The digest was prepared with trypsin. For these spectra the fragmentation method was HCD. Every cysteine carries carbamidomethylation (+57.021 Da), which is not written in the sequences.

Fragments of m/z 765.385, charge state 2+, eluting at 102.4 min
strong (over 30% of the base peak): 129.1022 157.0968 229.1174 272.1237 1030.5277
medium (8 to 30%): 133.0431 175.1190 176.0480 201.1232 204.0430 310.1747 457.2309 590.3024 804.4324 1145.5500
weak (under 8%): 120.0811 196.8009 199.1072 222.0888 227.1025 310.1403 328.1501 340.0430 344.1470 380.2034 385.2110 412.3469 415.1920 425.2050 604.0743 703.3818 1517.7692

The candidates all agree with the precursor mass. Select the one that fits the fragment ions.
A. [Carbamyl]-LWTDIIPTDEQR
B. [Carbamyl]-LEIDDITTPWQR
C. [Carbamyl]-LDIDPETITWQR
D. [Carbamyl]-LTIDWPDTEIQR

Which one? C, [Carbamyl]-LDIDPETITWQR.

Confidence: secure, 99%
Peak assignments:
175.1190	y(1)
590.3024	y(4)
703.3818	y(5)
804.4324	y(6)
1030.5277	y(8)
1145.5500	y(9)
157.0968	b(1)
272.1237	b(2)
385.2110	b(3)
129.1022	a(1)
199.1072	internal-PE-28
201.1232	internal-DI-28
227.1025	internal-PE
229.1174	internal-DI
310.1403	internal-PET-18
328.1501	internal-PET
344.1470	internal-DID